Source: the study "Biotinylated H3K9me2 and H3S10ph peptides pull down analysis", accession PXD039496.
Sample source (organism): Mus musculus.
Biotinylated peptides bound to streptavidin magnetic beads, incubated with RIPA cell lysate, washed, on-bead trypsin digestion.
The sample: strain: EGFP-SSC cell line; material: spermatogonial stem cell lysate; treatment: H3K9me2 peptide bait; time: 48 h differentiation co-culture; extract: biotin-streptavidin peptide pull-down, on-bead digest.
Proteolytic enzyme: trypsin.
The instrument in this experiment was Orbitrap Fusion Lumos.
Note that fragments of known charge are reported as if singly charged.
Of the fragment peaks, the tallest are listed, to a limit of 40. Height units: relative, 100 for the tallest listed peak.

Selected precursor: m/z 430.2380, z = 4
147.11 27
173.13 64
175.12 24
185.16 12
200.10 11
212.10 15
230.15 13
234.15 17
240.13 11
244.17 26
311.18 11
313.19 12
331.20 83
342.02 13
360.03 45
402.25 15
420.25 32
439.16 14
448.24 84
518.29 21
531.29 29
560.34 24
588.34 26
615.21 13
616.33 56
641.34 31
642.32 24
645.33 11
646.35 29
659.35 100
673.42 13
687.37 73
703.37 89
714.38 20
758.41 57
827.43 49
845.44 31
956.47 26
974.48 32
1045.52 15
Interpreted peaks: 448.24 b4, 331.20 y3, 687.37 b7, 758.41 b8, 616.33 b6, 827.43 b9-H2O, 974.48 b10, 420.25 a4, 845.44 b9, 147.11 y1, 588.34 a6, 956.47 b10-H2O, 560.34 y5, 234.15 y2, 1045.52 b11, 673.42 y6, 230.15 y4^2+, 313.19 y3-H2O, 311.18 b3, 240.13 internal PAA
Top hit: RPGHPAAASEALTKPSK - confident, 99%
Modifications: none
Chemical formula: C74H124N24O23
Calculated mass: 1716.9271 Da
Protein: Ligand dependent nuclear receptor corepressor (Lcor, A0A571BF12)
Residues: 1617-1633
Organism: Mus musculus